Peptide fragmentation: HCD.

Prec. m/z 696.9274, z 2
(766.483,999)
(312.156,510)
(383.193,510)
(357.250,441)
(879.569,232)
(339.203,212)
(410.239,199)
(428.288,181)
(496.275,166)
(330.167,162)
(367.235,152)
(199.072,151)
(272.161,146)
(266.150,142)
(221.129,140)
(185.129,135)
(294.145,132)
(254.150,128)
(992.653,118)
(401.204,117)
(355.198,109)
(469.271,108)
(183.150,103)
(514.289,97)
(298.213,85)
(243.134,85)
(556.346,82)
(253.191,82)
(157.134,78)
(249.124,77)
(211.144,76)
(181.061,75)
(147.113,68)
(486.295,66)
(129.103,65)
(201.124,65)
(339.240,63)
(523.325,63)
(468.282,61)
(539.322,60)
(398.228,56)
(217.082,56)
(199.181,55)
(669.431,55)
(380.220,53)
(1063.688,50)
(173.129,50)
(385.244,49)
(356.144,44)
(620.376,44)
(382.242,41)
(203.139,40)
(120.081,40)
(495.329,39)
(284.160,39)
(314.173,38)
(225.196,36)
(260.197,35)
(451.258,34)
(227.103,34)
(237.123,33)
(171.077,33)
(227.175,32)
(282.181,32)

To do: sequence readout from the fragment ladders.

Precursor (2+) at m/z 696.9274: neutral mass 1391.840 Da.

y ladder from the C-terminus, baseline water + proton = 19.018:
y1 147.113: +128.095 = K
y2 260.197: +113.084 = L/I
y3 357.250: +97.053 = P
y4 428.288: +71.038 = A
y5 556.346: +128.058 = Q
y6 669.431: +113.085 = L/I
y7 766.483: +97.052 = P
y8 879.569: +113.086 = L/I
y9 992.653: +113.084 = L/I
y10 1063.688: +71.035 = A
Subtract the last y ion from the whole peptide (MH+): 329.16 = a gap that this step does not resolve

Take a proton (1.007) as the start and read the b series from the N-terminus:
b2 217.082: +216.075 = perhaps D + T, or E + S (order unknown)
b3 330.167: +113.085 = L/I
b4 401.204: +71.037 = A
b5 514.289: +113.085 = L/I

These steps get as far as (216.075 Da)LALLPLQAPLK, leaving the gaps open. Read L as L or I.

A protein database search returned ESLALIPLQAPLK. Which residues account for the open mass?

- ES: calculated 216.075, observed 216.075
The whole peptide comes to 1391.839 Da, against 1391.840 measured.

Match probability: 99%
Fragment ions: 147.113 -> y1, 260.197 -> y2, 357.250 -> y3, 428.288 -> y4, 556.346 -> y5, 669.431 -> y6, 766.483 -> y7, 879.569 -> y8, 992.653 -> y9, 1063.688 -> y10, 217.082 -> b2, 330.167 -> b3, 401.204 -> b4, 514.289 -> b5, 129.103 -> y1-H2O, 339.240 -> y3-H2O, 539.322 -> y5-NH3, 199.072 -> b2-H2O, 312.156 -> b3-H2O, 383.193 -> b4-H2O, 496.275 -> b5-H2O, 486.295 -> a5, 157.134 -> int. LA-CO, 173.129 -> int. SL-CO, 183.150 -> int. IP-CO, 185.129 -> int. LA, 199.181 -> int. LI-CO, 201.124 -> int. SL, 211.144 -> int. IP, 227.175 -> int. LI, 254.150 -> int. SLA-H2O, 272.161 -> int. SLA, 282.181 -> int. APL, 298.213 -> int. LAL, 339.203 -> int. PLQ, 385.244 -> int. SLAL, 410.239 -> int. PLQA, 620.376 -> int. PLQAPL